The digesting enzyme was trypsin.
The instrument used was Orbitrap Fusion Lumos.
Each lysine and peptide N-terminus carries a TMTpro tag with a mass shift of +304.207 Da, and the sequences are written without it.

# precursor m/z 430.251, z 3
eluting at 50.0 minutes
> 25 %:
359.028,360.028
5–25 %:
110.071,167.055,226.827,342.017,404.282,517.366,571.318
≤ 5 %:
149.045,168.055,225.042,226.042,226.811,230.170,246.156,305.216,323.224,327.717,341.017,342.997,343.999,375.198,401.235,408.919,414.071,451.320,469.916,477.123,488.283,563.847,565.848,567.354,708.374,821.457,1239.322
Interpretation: VLHM(ox)LEAR
Certainty: fairly confident, 90%
PTMs: oxidation on M4; Theoretical neutral mass: 1287.7294 Da; Backbone bonds with an ion: 6 of 7; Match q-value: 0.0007; Neutral mass: 1287.731 Da
Peak labels:
110.071 H immonium
246.156 y2
305.216 whole tag
327.717 b3^2
375.198 y3
401.235 b4^2
404.282 b1
408.919 p-CH4SO^3
488.283 y4
517.366 b2
571.318 y5-CH4SO
708.374 y6-CH4SO
821.457 y7-CH4SO